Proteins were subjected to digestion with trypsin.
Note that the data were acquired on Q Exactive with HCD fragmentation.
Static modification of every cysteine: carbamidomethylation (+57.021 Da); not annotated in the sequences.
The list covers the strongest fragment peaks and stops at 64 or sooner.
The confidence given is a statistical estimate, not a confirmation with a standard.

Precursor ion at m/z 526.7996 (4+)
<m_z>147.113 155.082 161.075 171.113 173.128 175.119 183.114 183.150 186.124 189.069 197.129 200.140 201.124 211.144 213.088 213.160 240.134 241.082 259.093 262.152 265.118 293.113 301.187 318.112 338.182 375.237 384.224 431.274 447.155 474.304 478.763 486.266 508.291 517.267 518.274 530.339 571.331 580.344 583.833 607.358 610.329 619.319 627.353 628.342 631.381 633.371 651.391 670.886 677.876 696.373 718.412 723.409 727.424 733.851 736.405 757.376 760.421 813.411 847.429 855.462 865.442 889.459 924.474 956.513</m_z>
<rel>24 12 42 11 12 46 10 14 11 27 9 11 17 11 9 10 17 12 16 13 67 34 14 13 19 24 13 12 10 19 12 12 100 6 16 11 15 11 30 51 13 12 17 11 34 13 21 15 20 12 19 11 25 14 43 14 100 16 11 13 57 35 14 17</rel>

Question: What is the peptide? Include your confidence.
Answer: GKTPPVAVTSPITHTAQSALK
Probability correct: 99%

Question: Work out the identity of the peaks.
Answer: {"y1": 147.11, "y7": 718.41, "y8": 855.46, "y9": 956.51, "y9²⁺": 478.76, "y11²⁺": 583.83, "y12²⁺": 627.35, "y13²⁺": 677.88, "b2": 186.12, "b4": 384.22, "b6": 580.34, "b7": 651.39, "y4-NH3²⁺": 201.12, "b7-H2O": 633.37}

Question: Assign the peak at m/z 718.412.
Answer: The peak at m/z 718.412 is the ion y7, which here means the last 7 residues (TAQSALK), charge 1+.

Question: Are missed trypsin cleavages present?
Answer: 1 (after K2).